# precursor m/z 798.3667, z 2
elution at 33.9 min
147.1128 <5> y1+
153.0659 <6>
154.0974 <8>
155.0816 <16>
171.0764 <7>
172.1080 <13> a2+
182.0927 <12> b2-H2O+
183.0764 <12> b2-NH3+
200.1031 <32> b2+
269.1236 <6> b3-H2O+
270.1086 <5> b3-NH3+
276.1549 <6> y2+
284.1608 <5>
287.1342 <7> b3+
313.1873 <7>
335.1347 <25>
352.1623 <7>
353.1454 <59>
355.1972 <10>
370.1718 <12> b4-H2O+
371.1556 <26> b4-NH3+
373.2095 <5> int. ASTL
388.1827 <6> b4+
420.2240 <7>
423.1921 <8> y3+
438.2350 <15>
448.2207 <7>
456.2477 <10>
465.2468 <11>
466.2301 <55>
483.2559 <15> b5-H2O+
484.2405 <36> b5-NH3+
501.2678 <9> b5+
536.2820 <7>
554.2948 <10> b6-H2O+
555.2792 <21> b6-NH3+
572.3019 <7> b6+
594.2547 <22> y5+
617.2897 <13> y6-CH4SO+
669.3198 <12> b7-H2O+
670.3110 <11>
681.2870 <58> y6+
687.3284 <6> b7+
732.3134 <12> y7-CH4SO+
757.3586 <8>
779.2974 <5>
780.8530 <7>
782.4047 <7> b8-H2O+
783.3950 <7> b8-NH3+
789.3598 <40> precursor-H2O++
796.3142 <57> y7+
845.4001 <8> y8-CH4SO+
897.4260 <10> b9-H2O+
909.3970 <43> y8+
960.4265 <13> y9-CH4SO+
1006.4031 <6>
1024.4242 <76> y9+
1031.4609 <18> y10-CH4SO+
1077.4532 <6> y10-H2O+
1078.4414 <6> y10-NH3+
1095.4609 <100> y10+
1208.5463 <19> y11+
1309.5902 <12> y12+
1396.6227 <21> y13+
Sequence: QASTLADLDSGNM(+15.99)EK
Probability: 0.99
Alternative assignments: none
Mods: oxidation on M13; Formula: C63H106N18O28S; Precursor mass error: +2.7 ppm; Neutral mass: 1594.719 Da; Residues whose order the peaks leave open: Q1-A2, G11-N12

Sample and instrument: The material is from Homo sapiens. The protease here was trypsin. Method used for fragmentation: HCD.